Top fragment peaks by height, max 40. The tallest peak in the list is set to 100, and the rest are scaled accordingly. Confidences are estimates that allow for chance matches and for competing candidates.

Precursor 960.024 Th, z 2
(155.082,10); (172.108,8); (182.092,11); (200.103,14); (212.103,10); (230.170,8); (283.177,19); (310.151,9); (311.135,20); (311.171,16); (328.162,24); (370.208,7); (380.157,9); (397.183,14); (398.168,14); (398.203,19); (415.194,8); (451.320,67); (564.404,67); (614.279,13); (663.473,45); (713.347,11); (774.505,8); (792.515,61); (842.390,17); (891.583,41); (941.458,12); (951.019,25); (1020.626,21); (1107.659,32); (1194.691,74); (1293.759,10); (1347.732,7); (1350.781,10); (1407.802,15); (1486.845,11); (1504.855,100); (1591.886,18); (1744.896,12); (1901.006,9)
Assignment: QAQSPGGVSSEVEVLK(+304.21)
Probability correct: 99%
Lower-ranked matches: none
Mods: a TMTpro tag on K16
Calculated mass: 1918.0332 Da
Order not fixed by the main ion series: Q1-A2
Ions assigned: 155.082 internal PG | 172.108 a2 | 182.092 b2-H2O | 200.103 b2 | 212.103 internal PGG | 310.151 b3-H2O | 311.135 b3-NH3 | 311.171 internal PGGV | 328.162 b3 | 397.183 b4-H2O | 398.168 b4-NH3 | 398.203 internal PGGVS | 415.194 b4 | 451.320 y1 | 564.404 y2 | 663.473 y3 | 774.505 y4-H2O | 792.515 y4 | 891.583 y5 | 951.019 precursor-H2O²⁺ | 1020.626 y6 | 1107.659 y7 | 1194.691 y8 | 1293.759 y9 | 1350.781 y10 | 1407.802 y11 | 1486.845 y12-H2O | 1504.855 y12 | 1591.886 y13

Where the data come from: Sample from Rattus norvegicus. Experimental condition: material: hippocampus; time: young adult (8 weeks old at start); tmt mix: ethanol gavage and water gavage rats; fraction: 10. Enzyme used for proteolysis: trypsin. The instrument used was Q Exactive HF.